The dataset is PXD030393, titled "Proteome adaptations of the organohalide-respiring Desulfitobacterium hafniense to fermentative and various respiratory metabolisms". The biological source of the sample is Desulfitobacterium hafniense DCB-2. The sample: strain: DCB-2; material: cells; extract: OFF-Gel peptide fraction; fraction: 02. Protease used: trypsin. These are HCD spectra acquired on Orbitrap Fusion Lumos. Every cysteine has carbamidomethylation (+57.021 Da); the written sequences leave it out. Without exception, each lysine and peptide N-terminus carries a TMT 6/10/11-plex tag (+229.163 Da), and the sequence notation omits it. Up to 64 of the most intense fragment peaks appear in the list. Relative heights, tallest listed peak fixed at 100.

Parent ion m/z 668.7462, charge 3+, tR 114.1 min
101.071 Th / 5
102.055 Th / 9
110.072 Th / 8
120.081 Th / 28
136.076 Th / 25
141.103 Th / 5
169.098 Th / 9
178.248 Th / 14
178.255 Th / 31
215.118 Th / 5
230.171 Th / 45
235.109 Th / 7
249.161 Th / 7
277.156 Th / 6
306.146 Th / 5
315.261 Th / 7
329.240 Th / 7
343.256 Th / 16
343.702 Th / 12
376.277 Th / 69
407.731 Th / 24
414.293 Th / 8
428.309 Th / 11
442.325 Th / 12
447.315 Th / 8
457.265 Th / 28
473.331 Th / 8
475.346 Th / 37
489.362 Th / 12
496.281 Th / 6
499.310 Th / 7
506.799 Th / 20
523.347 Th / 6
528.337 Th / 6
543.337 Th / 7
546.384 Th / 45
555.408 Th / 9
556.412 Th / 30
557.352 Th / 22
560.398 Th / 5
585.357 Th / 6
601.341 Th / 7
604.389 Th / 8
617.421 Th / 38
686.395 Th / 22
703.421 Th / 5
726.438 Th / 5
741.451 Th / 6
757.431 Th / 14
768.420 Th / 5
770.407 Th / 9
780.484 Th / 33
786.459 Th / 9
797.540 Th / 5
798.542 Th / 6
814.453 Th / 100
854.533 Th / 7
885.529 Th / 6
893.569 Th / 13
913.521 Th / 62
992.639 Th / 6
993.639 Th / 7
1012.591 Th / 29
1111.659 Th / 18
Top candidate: VVEEQVVVLYAAVK 0.99
PTMs: only the fixed ones
Formula: C88[13C]8H160N18[15N]2O25
Calculated monoisotopic mass: 2003.2073 Da
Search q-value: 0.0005
Protein match: ATP synthase subunit alpha (atpA, B8FZ36)
Location: 429-442
Order not shown by the fragments: none
What each peak is:
101.071 Th / 5 immonium Q
102.055 Th / 9 immonium E
110.072 Th / 8 unknown
120.081 Th / 28 unknown
136.076 Th / 25 immonium Y
141.103 Th / 5 unknown
169.098 Th / 9 unknown
178.248 Th / 14 unknown
178.255 Th / 31 unknown
215.118 Th / 5 unknown
230.171 Th / 45 intact tag
235.109 Th / 7 int YA
249.161 Th / 7 int LY-CO
277.156 Th / 6 int LY
306.146 Th / 5 int YAA
315.261 Th / 7 unknown
329.240 Th / 7 b1
343.256 Th / 16 unknown
343.702 Th / 12 unknown
376.277 Th / 69 y1
407.731 Th / 24 unknown
414.293 Th / 8 unknown
428.309 Th / 11 b2
442.325 Th / 12 unknown
447.315 Th / 8 unknown
457.265 Th / 28 unknown
473.331 Th / 8 unknown
475.346 Th / 37 y2
489.362 Th / 12 unknown
496.281 Th / 6 unknown
499.310 Th / 7 unknown
506.799 Th / 20 unknown
523.347 Th / 6 unknown
528.337 Th / 6 unknown
543.337 Th / 7 unknown
546.384 Th / 45 y3
555.408 Th / 9 unknown
556.412 Th / 30 unknown
557.352 Th / 22 b3
560.398 Th / 5 unknown
585.357 Th / 6 unknown
601.341 Th / 7 unknown
604.389 Th / 8 unknown
617.421 Th / 38 y4
686.395 Th / 22 b4
703.421 Th / 5 unknown
726.438 Th / 5 unknown
741.451 Th / 6 unknown
757.431 Th / 14 unknown
768.420 Th / 5 unknown
770.407 Th / 9 unknown
780.484 Th / 33 y5
786.459 Th / 9 a5
797.540 Th / 5 unknown
798.542 Th / 6 unknown
814.453 Th / 100 b5
854.533 Th / 7 unknown
885.529 Th / 6 a6
893.569 Th / 13 y6
913.521 Th / 62 b6
992.639 Th / 6 y7
993.639 Th / 7 y7 isotope
1012.591 Th / 29 b7
1111.659 Th / 18 b8